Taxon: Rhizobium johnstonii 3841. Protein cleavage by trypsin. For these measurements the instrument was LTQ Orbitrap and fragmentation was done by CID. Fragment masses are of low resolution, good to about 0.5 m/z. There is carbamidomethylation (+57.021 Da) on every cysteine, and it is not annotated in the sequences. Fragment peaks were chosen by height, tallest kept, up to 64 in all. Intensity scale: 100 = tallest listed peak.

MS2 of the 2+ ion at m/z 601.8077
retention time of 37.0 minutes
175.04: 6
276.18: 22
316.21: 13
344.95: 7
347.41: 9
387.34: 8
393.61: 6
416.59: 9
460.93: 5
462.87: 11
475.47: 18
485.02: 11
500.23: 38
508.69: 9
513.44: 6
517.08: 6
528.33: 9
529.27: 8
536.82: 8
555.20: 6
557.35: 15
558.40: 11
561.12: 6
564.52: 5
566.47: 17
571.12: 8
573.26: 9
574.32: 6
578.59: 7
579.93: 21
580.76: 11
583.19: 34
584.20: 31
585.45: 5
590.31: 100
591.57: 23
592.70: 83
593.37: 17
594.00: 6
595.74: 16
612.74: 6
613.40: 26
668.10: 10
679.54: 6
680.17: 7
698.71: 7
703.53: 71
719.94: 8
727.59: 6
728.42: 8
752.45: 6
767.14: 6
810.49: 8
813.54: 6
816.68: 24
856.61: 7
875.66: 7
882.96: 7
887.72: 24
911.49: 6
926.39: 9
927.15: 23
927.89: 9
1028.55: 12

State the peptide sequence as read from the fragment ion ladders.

The precursor m/z of 601.8077 at charge 2+ translates to a neutral mass of 1201.601 Da.

Reading the y ions from the C-terminus, with water plus a proton (19.018) as the start:
y1 175.04: +156.02 = R
y2 276.18: +101.14 = T
y3 347.41: +71.23 = A
y4 475.47: +128.06 = K/Q
y5 590.31: +114.84 = D
y6 703.53: +113.22 = L/I
y7 816.68: +113.15 = L/I
y8 887.72: +71.04 = A
Mass difference, last y ion to MH+: 314.89 = perhaps E + W (order unknown)

Take a proton (1.007) as the start and read the b series from the N-terminus:
b? 316.21: +315.20 = perhaps E + W (order unknown)
b? 387.34: +71.13 = A
b? 500.23: +112.89 = L/I
b? 613.40: +113.17 = L/I
b? 728.42: +115.02 = D
b? 856.61: +128.19 = K/Q
b? 1028.55: +171.94 = perhaps A + T, or D + G (order unknown)
Last b ion to whole peptide (MH+, less water): 156.05 = R

Together the steps give <315.20>ALLD(K/Q)ATR, with each open stretch written as its mass. Any L could be I.

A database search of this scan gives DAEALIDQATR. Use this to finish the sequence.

The gap of 315.20 is DAE, calculated 315.107.
The peptide's calculated mass is 1201.594 Da.

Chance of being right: 0.99
Marked peaks:
- 175.04: y1
- 276.18: y2
- 316.21: b3
- 347.41: y3
- 387.34: b4
- 475.47: y4
- 500.23: b5
- 573.26: y5-NH3
- 590.31: y5
- 592.70: p-H2O++
- 613.40: b6
- 703.53: y6
- 728.42: b7
- 816.68: y7
- 856.61: b8
- 887.72: y8
- 1028.55: b10